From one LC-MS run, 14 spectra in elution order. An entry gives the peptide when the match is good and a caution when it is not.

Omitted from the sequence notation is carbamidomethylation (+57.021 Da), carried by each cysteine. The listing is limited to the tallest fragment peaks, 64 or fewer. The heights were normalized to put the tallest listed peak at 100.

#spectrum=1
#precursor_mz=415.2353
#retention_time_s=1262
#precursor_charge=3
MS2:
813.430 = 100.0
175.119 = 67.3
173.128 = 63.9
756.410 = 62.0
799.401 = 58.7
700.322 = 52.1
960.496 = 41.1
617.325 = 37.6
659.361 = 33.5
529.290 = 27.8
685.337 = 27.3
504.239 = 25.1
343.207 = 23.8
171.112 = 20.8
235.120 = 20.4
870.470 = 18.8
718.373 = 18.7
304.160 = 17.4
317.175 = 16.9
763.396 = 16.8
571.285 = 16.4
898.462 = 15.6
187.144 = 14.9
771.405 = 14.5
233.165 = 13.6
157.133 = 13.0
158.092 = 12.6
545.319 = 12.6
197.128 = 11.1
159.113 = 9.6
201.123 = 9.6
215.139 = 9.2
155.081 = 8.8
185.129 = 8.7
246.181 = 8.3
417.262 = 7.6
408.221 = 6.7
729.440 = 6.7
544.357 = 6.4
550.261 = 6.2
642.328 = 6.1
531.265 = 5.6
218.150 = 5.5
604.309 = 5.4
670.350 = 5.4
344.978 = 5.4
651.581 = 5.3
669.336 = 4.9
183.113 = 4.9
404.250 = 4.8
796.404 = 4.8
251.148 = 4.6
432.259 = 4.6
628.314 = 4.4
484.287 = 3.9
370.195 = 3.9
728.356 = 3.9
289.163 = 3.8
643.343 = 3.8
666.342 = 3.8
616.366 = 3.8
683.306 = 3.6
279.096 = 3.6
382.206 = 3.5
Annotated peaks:
417.262  y3 +NRK
545.319  y4 +Q
659.361  y5 +N
756.410  y6 +P
813.430  y7 +G
960.496  y8 +F
171.112  b2 +VA
642.328  y5-17
370.195  y6-17^2
796.404  y7-17
Leading candidate: VALFGPNQNRK (prob. 99%)

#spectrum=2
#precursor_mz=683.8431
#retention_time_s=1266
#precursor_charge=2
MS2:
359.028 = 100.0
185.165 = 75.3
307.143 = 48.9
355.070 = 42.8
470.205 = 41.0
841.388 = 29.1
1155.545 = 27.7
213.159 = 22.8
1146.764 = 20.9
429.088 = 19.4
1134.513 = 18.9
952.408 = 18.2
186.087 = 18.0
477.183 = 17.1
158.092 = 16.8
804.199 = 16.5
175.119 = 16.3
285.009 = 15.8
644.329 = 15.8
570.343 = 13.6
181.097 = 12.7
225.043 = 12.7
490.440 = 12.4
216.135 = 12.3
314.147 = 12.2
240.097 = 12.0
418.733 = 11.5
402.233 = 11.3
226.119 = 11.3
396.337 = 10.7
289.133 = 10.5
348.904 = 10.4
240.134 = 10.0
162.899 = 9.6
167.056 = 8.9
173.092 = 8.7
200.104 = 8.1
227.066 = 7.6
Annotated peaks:
307.143  y2 +CK
470.205  y3 +Y
841.388  y7
213.159  b2 +LV
289.133  y2-18
952.408  y8-17
185.165  a2
314.147  internal NAQ
Leading candidate: LVNAQGQSVYCK (prob. 75%) or other (prob. 25%)

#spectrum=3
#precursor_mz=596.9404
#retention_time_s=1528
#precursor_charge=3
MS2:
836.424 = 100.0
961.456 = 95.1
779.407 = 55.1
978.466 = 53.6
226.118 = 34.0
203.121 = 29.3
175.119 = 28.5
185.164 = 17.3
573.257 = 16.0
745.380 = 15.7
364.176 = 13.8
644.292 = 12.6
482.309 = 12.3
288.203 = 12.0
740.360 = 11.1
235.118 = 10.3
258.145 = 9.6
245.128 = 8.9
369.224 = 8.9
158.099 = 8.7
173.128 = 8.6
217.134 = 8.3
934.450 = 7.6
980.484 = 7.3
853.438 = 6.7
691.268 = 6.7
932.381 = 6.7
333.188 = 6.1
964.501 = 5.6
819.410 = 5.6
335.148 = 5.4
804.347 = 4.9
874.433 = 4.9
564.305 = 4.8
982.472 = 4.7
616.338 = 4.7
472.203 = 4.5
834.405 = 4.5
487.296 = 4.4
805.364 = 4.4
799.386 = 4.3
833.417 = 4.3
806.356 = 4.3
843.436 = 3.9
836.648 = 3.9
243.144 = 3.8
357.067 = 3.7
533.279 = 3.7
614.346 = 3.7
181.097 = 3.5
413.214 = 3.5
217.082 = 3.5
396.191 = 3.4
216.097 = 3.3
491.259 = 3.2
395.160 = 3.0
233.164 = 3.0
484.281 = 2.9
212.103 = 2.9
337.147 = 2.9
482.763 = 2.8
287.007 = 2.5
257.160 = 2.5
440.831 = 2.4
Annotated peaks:
175.119  y1 +R
335.148  y2 +C
472.203  y3 +H
573.257  y4 +T
644.292  y5 +A
932.381  y7 +CQ
235.118  b2 +HP
364.176  b3-18
Leading candidate: HPFLFSQCQATHCR (prob. 90%)

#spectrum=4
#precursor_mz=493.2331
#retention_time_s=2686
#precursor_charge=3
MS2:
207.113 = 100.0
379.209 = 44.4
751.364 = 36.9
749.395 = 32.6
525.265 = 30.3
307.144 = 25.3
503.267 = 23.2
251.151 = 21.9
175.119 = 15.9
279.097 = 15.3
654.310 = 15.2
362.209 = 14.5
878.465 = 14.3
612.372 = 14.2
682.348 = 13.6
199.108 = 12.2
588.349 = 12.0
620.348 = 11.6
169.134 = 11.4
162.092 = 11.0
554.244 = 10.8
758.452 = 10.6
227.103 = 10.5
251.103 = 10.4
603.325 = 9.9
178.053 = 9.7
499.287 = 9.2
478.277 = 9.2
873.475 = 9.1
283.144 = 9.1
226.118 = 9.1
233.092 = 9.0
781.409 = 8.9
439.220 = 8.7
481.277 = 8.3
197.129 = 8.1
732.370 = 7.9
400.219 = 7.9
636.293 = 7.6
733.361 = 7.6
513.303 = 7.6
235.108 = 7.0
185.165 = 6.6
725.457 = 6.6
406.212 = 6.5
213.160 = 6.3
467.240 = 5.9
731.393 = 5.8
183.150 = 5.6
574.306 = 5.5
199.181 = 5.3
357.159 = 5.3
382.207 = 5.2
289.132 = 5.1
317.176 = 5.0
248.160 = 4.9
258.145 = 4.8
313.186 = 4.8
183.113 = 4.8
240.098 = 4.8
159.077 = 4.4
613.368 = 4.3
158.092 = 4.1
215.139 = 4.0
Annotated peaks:
439.220  y3 +YEK
554.244  y4 +D
682.348  y5 +K
781.409  y6 +V
878.465  y7 +P
235.108  b2 +SF
258.145  y2-18
382.207  y6-18^2
207.113  a2
Leading candidate: SFYDSPVKDYEK (prob. 95%)
Probably mixed in: VGDKVLLPEYGGTK (3+, m/z 492.61): y2 248.160, b4 400.219, b5 499.287, y5 525.265, b6 612.372, y6 654.310, b7 725.457, y7 751.364

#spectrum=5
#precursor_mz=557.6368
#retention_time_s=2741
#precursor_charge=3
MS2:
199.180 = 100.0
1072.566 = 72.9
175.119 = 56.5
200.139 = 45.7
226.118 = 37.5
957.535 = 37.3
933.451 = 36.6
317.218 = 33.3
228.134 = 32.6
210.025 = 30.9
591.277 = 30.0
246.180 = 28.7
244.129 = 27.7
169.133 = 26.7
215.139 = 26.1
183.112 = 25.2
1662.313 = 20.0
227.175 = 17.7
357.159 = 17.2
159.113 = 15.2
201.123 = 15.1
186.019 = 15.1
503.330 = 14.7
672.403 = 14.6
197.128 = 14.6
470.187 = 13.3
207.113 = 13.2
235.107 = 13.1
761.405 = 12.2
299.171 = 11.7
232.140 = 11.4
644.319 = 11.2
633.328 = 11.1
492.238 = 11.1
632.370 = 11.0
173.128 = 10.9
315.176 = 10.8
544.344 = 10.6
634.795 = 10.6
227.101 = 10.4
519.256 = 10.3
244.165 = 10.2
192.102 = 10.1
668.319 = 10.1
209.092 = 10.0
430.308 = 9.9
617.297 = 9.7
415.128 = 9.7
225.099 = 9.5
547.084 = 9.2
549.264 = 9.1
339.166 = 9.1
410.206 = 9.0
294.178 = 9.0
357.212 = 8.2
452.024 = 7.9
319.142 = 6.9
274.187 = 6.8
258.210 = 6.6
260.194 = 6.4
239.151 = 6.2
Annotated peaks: no ion series assigned
Leading candidate: unidentified

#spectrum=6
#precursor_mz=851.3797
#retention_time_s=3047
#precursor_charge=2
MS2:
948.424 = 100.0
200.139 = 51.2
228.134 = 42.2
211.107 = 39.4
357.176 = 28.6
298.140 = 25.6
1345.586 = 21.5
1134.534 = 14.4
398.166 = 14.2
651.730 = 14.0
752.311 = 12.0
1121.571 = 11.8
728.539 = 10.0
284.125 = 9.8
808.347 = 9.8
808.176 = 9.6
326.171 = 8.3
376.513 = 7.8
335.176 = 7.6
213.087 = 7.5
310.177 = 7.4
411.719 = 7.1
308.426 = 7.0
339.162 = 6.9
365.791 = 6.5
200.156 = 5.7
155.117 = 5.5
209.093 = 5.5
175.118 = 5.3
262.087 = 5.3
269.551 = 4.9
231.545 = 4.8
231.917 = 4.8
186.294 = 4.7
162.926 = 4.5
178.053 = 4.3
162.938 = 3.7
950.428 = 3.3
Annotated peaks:
335.176  y3 +MGK
752.311  y6 +ECQ
948.424  y8 +PV
1345.586  y12
228.134  b2 +NL
357.176  b3 +E
211.107  b2-17
339.162  b3-18
200.139  a2
213.087  internal PD
284.125  internal PDA
326.171  internal PVE
398.166  internal PDAN
Leading candidate: NLEPDANPVECQMGK (prob. 75%) or other (prob. 25%)

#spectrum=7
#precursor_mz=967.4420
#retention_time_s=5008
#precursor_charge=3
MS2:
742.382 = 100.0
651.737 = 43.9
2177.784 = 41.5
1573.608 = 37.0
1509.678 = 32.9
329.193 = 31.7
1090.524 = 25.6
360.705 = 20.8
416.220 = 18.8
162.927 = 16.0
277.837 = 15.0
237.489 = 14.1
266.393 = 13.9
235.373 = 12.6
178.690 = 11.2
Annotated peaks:
329.193  y3 +PGR
416.220  y4 +S
742.382  y8
1090.524  y12
Leading candidate: GAVPTSVSFGSTGDSPESFSSSSPSAASPGR (prob. 60%) or other (prob. 40%)

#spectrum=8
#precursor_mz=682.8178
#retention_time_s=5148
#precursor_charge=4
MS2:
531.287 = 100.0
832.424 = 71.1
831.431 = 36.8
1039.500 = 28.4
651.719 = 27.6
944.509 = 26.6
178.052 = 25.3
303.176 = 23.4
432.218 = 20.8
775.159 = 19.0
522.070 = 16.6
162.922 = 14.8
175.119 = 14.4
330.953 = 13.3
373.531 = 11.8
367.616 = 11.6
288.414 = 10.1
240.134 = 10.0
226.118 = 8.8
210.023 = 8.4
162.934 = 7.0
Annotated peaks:
175.119  y1 +R
303.176  y3 +AG
432.218  y4 +E
531.287  y5 +V
831.431  y8 +NSV
944.509  y9 +I
240.134  b2-17
Leading candidate: KQEDFMTTMDANEDKINSVVEAGR (prob. 90%)

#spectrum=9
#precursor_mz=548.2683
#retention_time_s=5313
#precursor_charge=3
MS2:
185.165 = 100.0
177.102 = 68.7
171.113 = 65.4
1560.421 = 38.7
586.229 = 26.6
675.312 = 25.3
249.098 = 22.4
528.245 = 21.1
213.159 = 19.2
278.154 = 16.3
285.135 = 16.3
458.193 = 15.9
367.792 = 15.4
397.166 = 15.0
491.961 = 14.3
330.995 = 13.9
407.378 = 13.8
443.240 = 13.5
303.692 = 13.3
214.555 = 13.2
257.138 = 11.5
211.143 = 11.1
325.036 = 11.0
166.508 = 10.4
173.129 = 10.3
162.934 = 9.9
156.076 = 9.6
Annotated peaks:
278.154  y2 +MK
528.245  y4 +SY
675.312  y5 +F
171.113  b2 +AV
Leading candidate: AVLVGFDEHFSYMK (prob. 85%) or other (prob. 15%)

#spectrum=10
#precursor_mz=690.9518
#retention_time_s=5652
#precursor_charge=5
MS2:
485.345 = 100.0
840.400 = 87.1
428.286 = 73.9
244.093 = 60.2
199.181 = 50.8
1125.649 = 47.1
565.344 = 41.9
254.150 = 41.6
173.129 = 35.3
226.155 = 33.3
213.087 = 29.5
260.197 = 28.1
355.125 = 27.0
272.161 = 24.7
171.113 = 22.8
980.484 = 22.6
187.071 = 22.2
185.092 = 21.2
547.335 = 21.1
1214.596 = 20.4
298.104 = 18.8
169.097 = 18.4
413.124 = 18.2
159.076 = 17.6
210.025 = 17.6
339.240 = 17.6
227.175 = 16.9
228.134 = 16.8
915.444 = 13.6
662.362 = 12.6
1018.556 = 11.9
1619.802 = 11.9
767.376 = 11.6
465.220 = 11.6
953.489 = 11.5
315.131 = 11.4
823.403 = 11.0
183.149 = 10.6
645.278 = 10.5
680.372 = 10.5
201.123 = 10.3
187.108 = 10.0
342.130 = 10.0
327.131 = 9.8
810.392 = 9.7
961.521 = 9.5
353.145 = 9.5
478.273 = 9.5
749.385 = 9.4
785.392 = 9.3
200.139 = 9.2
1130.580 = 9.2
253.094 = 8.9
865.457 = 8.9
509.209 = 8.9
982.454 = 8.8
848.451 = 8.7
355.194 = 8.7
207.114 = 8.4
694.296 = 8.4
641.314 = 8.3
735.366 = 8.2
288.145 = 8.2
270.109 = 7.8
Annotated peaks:
260.197  y2 +IK
428.286  y4 +PA
565.344  y5 +H
680.372  y6 +D
840.400  y7 +C
953.489  y8 +I
1214.596  y10 +NF
227.175  b2 +LL
662.362  y6-18
749.385  b8-17
199.181  a2
244.093  internal DAG
254.150  internal GTL-18
270.109  internal PDG
272.161  internal GTL
315.131  internal QDA
413.124  internal CDH
Leading candidate: LLQDAGAPDGTLNIIHGQHDAVNFICDHPAIK (prob. 90%)

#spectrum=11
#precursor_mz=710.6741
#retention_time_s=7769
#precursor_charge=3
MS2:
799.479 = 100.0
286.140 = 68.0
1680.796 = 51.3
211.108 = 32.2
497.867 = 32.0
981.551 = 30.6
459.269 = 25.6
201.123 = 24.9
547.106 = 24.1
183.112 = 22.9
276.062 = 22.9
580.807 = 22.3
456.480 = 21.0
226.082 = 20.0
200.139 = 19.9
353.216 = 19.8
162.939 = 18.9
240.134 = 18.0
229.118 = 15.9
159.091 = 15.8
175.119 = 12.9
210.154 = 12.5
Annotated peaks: no ion series assigned
Leading candidate: unassigned

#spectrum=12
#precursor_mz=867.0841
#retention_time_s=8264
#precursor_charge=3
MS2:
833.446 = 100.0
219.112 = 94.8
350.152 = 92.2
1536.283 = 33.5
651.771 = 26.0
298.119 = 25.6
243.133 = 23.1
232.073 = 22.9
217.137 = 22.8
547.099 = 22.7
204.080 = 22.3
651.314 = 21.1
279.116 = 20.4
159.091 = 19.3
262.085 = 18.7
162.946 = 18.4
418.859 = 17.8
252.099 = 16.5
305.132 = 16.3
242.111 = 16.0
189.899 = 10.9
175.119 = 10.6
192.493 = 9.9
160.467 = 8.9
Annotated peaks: no ion series assigned
Leading candidate: no confident match

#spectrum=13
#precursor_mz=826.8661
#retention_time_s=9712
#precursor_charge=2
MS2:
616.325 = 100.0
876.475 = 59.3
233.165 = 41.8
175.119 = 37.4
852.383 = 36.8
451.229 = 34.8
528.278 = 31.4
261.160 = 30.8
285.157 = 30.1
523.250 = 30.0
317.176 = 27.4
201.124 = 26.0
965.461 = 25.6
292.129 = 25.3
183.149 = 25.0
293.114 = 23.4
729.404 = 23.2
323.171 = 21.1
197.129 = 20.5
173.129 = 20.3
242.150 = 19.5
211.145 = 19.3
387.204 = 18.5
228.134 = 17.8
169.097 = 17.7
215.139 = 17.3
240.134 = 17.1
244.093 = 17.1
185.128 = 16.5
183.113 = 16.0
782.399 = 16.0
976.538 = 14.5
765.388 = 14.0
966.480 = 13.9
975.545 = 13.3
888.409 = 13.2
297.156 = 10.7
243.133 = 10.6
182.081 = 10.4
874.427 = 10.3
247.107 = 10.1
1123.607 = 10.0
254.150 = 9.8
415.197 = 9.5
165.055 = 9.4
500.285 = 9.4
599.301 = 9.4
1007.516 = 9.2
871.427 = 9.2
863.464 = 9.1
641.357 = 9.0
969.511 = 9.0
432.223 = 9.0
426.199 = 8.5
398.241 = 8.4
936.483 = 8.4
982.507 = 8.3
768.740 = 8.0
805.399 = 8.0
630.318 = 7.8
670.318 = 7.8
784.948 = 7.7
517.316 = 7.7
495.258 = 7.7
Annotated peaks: no ion series assigned
Leading candidate: not identified

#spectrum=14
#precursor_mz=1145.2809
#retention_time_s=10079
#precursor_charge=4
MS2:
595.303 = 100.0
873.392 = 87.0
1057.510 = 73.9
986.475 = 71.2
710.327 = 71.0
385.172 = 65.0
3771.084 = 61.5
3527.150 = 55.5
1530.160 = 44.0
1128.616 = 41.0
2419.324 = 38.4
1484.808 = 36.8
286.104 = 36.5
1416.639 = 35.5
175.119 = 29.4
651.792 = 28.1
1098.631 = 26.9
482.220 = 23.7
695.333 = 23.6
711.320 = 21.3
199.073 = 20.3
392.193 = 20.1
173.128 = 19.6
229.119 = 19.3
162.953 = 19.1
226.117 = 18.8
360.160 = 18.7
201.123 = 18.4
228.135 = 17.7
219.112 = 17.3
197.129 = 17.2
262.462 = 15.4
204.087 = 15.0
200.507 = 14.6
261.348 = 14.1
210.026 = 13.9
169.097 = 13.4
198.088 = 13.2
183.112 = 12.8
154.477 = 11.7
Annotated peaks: no ion series assigned
Leading candidate: no reliable match
Several fragments fit a peptide of similar m/z: VSDTVVEPYNATLSVHQLVENTDETFCIDNEALYDICFR (4+, m/z 1145.03): y1 175.119, y3 482.220, y4 595.303, y5 710.327, y6 873.392, y7 986.475, y8 1057.510

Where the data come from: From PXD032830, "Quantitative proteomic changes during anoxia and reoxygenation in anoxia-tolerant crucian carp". The study asks how the proteome of the anoxia-tolerant crucian carp responds to anoxia and reoxygenation. Brain, heart and liver from fish kept in normoxia, five days of anoxia, or five days of anoxia plus one day of reoxygenation (six fish per group) were analysed by label-free proteomics. Protein digestion was performed with trypsin. Instrument | Q Exactive.